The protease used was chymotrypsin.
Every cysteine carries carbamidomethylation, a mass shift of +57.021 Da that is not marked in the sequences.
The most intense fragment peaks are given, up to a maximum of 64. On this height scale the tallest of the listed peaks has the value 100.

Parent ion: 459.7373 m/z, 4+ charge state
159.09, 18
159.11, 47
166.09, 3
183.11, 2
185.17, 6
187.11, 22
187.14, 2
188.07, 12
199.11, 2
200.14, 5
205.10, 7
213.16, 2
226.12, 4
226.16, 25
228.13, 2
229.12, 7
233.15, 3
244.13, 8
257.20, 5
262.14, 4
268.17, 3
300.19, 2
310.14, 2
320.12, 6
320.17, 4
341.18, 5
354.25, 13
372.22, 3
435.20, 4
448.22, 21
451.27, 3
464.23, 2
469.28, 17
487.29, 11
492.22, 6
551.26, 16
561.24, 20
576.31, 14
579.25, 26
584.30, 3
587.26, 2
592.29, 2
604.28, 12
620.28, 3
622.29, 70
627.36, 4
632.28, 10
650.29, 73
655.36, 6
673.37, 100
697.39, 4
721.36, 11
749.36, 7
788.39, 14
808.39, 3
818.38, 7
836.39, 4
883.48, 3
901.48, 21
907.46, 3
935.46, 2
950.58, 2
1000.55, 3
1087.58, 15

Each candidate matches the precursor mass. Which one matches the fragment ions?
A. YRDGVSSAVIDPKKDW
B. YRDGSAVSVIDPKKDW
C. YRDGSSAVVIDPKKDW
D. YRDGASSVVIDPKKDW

Candidate B.

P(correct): 99%
Annotation: y1 205.10 | y2 320.12 | y3 448.22 | y4 576.31 | y5 673.37 | y6 788.39 | y7 901.48 | y8 1000.55 | y9 1087.58 | b2 320.17 | b3 435.20 | b4 492.22 | b5 579.25 | b6 650.29 | b7 749.36 | b8 836.39 | b9 935.46 | y5-18 655.36 | b5-18 561.24 | b6-18 632.28 | b8-18 818.38 | a4 464.23 | a5 551.26 | a6 622.29 | a7 721.36 | a8 808.39 | a9 907.46 | int(VS-28) 159.11 | int(VI-28) 185.17 | int(VS) 187.11 | int(VI) 213.16 | int(PK) 226.16 | int(ID) 229.12 | int(KD) 244.13 | int(KK) 257.20 | int(SVI) 300.19 | int(DPK) 341.18 | int(PKK) 354.25 | int(KKD) 372.22 | int(DPKK) 469.28 | Imm-W 159.09